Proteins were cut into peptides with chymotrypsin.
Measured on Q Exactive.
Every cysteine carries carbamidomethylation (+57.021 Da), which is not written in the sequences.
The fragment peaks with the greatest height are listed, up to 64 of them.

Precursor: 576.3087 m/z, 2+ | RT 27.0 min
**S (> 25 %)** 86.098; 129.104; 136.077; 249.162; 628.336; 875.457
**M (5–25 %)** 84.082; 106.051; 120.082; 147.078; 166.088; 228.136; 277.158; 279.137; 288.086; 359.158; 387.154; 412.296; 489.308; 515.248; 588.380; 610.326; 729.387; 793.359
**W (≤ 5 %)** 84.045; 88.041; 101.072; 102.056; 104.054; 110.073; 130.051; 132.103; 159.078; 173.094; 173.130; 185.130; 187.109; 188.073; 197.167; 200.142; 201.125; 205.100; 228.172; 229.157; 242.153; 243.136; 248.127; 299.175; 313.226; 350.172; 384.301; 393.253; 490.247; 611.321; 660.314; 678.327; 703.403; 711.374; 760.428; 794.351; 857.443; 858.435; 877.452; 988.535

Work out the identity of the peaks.
y1 +Q = 147.078, y2 +T = 248.127, y4 +KL = 489.308, y5 +V = 588.380, y6 +D = 703.403, y7 +G = 760.428, y8 +D = 875.457, y9 +I = 988.535, b2 +YI = 277.158, y1-NH3 = 130.051, y8-H2O = 857.443, y8-NH3 = 858.435, a2 = 249.162, int(VK) = 228.172, int(DGD) = 288.086, int(DGDV) = 387.154, imm(Q-NH3) = 84.045, imm(K-NH3) = 84.082, imm(L/I) = 86.098, imm(D) = 88.041, imm(Q) = 101.072, imm(Y) = 136.077

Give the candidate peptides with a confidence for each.
1) YIDGDVKLTQ 99%

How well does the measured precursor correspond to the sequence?
Error in ppm: +13.7 (calculated m/z 576.3008).

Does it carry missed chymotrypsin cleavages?
Cleavage did not occur after Y1 and L8; the total is 2.

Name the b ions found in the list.
b2.